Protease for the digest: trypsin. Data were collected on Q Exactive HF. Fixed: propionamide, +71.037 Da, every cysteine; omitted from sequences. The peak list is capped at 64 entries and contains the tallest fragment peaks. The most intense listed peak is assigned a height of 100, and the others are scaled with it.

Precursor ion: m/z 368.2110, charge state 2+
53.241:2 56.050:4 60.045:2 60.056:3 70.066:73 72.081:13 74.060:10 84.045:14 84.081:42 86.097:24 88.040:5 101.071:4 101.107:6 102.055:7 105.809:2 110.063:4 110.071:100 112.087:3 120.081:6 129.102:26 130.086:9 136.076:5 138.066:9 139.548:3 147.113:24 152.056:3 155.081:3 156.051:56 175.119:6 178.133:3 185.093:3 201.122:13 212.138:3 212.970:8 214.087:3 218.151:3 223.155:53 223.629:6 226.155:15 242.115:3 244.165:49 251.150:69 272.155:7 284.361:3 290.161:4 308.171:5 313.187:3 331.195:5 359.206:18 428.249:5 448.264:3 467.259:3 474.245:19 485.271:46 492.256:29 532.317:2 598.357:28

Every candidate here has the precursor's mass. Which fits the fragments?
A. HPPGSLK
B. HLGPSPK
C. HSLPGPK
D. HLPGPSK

(B)
Matches (b and y ions) = 2 for A, 9 for B, 4 for C and 5 for D.

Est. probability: 99%
Peak assignments:
imm. S: 60.045
imm. P: 70.066
imm. K-NH3: 84.081
imm. L/I: 86.097
imm. K: 101.107
imm. H: 110.071
y1-H2O+: 129.102
y1-NH3+: 130.086
y1+: 147.113
internal GP: 155.081
internal PS: 185.093
a2+: 223.155
y2-H2O+: 226.155
internal GPS: 242.115
y2+: 244.165
b2+: 251.150
b3-H2O+: 290.161
b3+: 308.171
y3-H2O+: 313.187
y3+: 331.195
prec-H2O++: 359.206
y4+: 428.249
y5-H2O+: 467.259
b5-H2O+: 474.245
y5+: 485.271
b5+: 492.256
y6+: 598.357